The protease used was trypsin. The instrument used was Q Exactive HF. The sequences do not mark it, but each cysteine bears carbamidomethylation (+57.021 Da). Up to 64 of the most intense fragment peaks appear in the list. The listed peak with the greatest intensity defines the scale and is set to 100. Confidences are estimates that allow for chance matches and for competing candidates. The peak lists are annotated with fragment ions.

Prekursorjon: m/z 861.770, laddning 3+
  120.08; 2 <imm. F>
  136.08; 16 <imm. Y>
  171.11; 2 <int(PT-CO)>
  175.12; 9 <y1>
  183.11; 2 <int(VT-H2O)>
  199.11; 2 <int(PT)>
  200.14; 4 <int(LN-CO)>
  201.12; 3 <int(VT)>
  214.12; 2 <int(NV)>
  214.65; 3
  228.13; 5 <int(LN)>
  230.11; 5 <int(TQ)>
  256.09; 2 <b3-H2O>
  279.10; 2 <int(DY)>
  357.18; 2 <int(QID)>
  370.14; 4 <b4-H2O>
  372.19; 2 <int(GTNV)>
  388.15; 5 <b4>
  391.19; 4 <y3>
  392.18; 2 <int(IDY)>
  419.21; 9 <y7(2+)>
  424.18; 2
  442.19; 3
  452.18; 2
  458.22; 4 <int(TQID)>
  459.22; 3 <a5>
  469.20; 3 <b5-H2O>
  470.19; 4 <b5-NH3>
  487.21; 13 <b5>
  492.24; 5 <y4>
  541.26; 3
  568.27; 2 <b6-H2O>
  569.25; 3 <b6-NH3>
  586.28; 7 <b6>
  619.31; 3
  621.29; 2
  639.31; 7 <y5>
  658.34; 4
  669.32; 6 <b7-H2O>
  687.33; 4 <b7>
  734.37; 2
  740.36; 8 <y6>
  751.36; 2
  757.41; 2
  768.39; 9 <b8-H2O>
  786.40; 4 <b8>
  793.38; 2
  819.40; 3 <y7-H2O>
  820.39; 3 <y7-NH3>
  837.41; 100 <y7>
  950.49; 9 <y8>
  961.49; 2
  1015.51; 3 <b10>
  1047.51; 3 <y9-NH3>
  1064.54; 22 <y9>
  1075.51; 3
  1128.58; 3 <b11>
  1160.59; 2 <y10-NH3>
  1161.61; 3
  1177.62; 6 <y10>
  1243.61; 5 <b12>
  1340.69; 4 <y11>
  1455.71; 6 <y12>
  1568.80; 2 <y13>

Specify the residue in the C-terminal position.
Arginine, i.e. R.

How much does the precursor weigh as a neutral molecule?
Computed: 2582.288 Da. Method: (m/z − 1.00728) × 3.

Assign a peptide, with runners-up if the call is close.
DGTNVVTVTQIDYLNIPTFTTDR
Reliability: 99%
Close rivals: -

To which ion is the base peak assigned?
The peak at m/z 837.41 belongs to y7, i.e. the last 7 residues (PTFTTDR), charge 1+.

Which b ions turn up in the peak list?
b4, b5, b6, b7, b8, b10, b11 and b12.

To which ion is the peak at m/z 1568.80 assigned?
It is y13 at m/z 1568.80: the last 13 residues (IDYLNIPTFTTDR), charge 1+.

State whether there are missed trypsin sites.
No, none.